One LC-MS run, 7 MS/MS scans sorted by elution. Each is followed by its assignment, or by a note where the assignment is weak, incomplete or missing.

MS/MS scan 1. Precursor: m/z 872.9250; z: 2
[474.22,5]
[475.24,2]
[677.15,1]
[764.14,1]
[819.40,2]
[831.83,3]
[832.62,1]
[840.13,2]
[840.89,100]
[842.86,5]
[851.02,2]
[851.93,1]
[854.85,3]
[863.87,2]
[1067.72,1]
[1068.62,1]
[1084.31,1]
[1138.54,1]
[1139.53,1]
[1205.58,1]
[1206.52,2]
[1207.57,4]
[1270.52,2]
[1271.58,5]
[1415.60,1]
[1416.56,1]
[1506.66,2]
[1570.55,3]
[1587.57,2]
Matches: {"[+229.1629]-YM[+15.9949]SQSEIADAIDR isolated at M+1": "50%", "[+229.1629]-VM[+15.9949]SDTEYAEWLR": "10%"}
Another sequence also explains some of the peaks.
Observed mass: 1743.835 Da (M+1 peak)
Peak annotations (top candidate):
mz,ion
474.22,y4
1270.52,b9
475.24,y4 isotope

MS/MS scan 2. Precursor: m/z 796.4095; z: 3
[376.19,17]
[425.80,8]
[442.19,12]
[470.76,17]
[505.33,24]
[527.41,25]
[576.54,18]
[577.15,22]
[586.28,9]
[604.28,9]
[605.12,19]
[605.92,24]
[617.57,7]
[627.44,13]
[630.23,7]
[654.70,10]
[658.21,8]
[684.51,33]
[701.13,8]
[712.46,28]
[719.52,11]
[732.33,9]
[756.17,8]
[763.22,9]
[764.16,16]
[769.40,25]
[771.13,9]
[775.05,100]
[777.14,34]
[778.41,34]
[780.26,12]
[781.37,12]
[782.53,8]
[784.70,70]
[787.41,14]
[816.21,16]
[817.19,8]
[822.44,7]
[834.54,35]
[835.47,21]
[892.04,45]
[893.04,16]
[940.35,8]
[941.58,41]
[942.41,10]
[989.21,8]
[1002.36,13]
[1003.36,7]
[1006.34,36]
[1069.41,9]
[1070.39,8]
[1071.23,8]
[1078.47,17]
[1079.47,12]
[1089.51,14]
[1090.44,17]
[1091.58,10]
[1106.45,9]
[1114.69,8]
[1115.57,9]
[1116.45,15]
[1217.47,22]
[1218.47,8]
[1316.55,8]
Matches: {"[+229.1629]-LDHDGTILDVDEDDVEK[+229.1629] isolated at M+1": "99%"}
Chemical formula: C96[13C]8H166N22[15N]2O39 | Share of listed intensity explained: 29% | Cleavages seen: 7 of 16 | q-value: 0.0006 | Observed mass: 2386.207 Da (M+1 peak)
Peak annotations:
mz,ion
376.19,y1 +K[+229.1629]
505.33,y2 +E
604.28,y3 +V
719.52,y4 +D
1078.47,y7 +DED
654.70,b10^2
712.46,b11^2 +D
777.14,b12^2 +E
892.04,b14^2 +DD
941.58,b15^2 +V
1006.34,b16^2 +E
586.28,y3-H2O
834.54,y5 or b13^2
1079.47,y7 isotope

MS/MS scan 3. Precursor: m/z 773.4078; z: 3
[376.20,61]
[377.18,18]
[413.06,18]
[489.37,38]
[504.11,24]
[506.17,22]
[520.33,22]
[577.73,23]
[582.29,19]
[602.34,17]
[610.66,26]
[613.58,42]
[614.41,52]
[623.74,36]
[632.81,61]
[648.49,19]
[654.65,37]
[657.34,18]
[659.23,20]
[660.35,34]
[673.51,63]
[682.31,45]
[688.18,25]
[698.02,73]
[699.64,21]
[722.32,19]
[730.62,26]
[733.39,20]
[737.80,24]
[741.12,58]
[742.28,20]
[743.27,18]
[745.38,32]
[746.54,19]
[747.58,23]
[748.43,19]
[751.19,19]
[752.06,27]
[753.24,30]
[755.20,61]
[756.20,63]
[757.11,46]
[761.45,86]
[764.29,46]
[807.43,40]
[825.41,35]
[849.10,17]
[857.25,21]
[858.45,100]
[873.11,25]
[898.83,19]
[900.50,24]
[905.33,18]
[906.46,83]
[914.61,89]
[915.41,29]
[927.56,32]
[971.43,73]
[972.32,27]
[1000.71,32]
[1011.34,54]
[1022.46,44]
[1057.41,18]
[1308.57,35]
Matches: {"[+229.1629]-LTGDGVGAVNISVVN[+0.9840]STGGAGSR": "80%"}
Observed mass: 2317.202 Da
Peak annotations:
mz,ion
504.11,y6
807.43,y9 +N[+0.9840]ST
906.46,y10 +V
660.35,y14^2
745.38,y16^2 +AV
673.51,b5
900.50,b8 +VGA
657.34,b12^2
1000.71,b20^2
648.49,b12-H2O^2
698.02,b13-H2O^2
747.58,b14-H2O^2
927.56,b18-H2O^2

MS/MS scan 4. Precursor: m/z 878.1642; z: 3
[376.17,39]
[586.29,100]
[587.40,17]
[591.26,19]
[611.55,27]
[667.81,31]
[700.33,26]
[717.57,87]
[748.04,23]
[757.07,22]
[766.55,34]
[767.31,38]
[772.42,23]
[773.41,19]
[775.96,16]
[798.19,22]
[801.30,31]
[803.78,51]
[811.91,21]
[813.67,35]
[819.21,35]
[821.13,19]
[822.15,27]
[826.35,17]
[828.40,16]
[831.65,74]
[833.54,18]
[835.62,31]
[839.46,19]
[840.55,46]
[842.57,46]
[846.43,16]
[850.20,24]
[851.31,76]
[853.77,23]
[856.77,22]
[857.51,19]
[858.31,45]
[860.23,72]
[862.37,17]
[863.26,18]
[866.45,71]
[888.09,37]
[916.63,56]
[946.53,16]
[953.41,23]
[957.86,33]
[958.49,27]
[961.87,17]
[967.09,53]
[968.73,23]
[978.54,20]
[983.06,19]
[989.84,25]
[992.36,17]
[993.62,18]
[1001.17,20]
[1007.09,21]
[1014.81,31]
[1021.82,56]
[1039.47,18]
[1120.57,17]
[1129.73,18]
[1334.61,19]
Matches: {"[+229.1629]-AVFN[+0.9840]GLNQM[+15.9949]IVVELGTNPLK[+229.1629]": "75%", "[+229.1629]-AVFNGLN[+0.9840]QM[+15.9949]IVVELGTNPLK[+229.1629]": "10%"}
The fragments leave the site open.
Observed mass: 2631.471 Da
Peak annotations (top candidate):
mz,ion
376.17,y1 +K[+229.1629]
586.29,y3 +PL
700.33,y4 +N
801.30,y5 +T
858.31,y6 +G
946.53,b7
1334.61,b10 +QM[+15.9949]I
667.81,b10^2
717.57,b11^2 +V
767.31,b12^2 +V
831.65,b13^2 +E
888.09,b14^2 +L
916.63,b15^2 +G
967.09,b16^2 +T
953.41,y7-H2O
957.86,y15^2 or b16-H2O^2
587.40,y3 isotope

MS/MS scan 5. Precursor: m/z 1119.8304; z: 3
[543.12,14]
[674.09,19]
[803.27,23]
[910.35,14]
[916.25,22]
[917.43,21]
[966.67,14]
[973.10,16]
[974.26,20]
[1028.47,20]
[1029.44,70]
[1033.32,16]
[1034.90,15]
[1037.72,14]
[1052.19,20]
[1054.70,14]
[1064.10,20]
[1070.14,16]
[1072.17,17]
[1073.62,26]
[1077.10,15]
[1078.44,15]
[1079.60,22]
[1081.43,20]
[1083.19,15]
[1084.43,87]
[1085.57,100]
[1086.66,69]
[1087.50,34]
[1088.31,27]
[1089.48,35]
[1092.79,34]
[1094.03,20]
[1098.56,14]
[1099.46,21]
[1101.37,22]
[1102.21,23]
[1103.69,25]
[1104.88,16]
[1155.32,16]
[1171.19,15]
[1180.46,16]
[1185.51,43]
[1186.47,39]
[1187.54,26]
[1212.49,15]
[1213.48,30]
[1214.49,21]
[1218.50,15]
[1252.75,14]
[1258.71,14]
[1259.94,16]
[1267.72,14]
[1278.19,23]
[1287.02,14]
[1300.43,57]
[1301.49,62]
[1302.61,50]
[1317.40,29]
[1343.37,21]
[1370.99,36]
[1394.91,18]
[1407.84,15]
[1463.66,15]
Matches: {"[+229.1629]-LPEWDEWDPEDEEDEEPALEELEQR isolated at M+1": "65%"}
Observed mass: 3356.469 Da (M+1 peak)
Peak annotations:
mz,ion
674.09,y5
803.27,y6 +E
1084.43,y9 +PAL
1213.48,y10 +E
1029.44,y17^2
1301.49,y21^2
1300.43,b8
916.25,y15^2 or y7
1185.51,b7 or b17^2
1214.49,y10 isotope

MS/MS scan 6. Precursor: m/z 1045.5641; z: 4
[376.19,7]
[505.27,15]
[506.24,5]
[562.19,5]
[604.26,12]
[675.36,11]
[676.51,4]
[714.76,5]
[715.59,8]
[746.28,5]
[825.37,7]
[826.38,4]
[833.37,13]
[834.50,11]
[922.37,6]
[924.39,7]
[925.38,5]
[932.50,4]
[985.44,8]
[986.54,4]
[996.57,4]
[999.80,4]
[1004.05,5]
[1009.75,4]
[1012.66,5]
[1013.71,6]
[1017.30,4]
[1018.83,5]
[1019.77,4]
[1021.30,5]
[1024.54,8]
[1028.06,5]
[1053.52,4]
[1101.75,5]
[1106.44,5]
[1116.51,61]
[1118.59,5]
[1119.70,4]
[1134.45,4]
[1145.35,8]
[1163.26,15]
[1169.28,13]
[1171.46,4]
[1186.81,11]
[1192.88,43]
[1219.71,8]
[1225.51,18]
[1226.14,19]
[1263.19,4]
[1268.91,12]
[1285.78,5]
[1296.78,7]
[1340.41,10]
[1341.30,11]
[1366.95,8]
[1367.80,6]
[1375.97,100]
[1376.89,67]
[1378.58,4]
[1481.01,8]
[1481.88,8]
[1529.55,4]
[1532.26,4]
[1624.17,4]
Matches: {"[+229.1629]-GLQGVGPGSNDETLLSAVASALHTSSAPITGQVSAAVEK[+229.1629] isolated at M+1": "85%"}
Chemical formula: C174[13C]8H303N47[15N]2O62 | Share of listed intensity explained: 31% | Cleavages seen: 11 of 38 | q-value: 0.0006 | Observed mass: 4178.227 Da (M+1 peak)
Peak annotations:
mz,ion
376.19,y1 +K[+229.1629]
505.27,y2 +E
604.26,y3 +V
675.36,y4 +A
746.28,y5 +A
833.37,y6 +S
932.50,y7 +V
1296.78,b25^2
1340.41,b26^2 +S
1375.97,b27^2 +A
1481.01,b29^2 +PI
1118.59,y21-H2O^2
1366.95,b27-H2O^2 or b27-NH3^2
506.24,y2 isotope
676.51,y4 isotope

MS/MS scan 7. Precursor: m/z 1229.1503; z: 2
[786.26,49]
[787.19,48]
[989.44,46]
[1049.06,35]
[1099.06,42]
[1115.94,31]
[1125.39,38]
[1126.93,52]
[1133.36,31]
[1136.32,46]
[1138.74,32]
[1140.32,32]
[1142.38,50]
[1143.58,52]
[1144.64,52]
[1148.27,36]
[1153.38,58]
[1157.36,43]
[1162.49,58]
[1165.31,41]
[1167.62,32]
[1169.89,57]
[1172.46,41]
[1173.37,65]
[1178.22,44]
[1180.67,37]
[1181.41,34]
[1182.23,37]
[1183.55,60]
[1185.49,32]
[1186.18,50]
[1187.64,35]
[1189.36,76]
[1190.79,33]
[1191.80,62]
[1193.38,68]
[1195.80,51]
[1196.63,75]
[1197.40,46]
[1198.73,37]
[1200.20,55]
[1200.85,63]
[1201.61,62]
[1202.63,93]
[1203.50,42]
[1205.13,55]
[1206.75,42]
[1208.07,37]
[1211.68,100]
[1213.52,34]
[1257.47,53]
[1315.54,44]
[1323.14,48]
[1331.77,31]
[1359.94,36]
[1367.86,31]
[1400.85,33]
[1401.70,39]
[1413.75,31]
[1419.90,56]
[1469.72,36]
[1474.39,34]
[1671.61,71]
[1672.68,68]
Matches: {"[+229.1629]-NDVLDSLGVNPDLLPEDFVR isolated at M+1": "30%", "[+229.1629]-NDVLDSLGVN[+0.9840]PDLLPEDFVR": "10%", "[+229.1629]-EGRLTSGVLEMELPQASAPSR": "5%"}
Observed mass: 2456.286 Da (M+1 peak)
Peak annotations (top candidate):
mz,ion
1200.20,y10
1413.75,y12 +VN
786.26,b5
1142.38,b9

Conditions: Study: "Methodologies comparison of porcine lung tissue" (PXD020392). The material is from Sus scrofa domesticus. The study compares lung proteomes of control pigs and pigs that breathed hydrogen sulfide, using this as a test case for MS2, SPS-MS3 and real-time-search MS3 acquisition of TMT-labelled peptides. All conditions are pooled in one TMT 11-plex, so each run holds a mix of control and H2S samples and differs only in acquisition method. Conditions of this sample: material: lung tissue; tmt mix: control and hydrogen sulfide inhalation lung samples; fraction: fraction 4. For digestion, trypsin was used. The peptide ions were fragmented by CID; the mass spectrometer was Orbitrap Fusion Lumos. The fragment scans are low resolution (about ±0.5 m/z).